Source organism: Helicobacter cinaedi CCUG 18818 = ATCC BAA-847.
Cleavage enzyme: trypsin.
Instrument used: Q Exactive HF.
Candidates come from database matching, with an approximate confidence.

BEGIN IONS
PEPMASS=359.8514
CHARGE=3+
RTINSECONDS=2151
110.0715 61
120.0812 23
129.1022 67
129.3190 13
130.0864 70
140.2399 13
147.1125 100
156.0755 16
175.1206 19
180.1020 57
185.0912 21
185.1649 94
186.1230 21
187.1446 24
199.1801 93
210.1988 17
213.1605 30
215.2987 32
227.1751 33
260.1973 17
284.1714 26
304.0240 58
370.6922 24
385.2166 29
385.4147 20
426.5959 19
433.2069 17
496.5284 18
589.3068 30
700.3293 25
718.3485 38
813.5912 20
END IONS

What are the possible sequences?
VLM[Oxidation]EGFTHK
Probability correct: 99%

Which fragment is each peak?
y1 at 147.1125; y2 at 284.1714; y3 at 385.2166; y5 at 589.3068; y6 at 718.3485; b2 at 213.1605; y1-H2O at 129.1022; y1-NH3 at 130.0864; a2 at 185.1649; H immonium at 110.0715; F immonium at 120.0812

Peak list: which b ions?
b2.

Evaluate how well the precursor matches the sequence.
Error -0.1 ppm vs. calculated m/z 359.8514.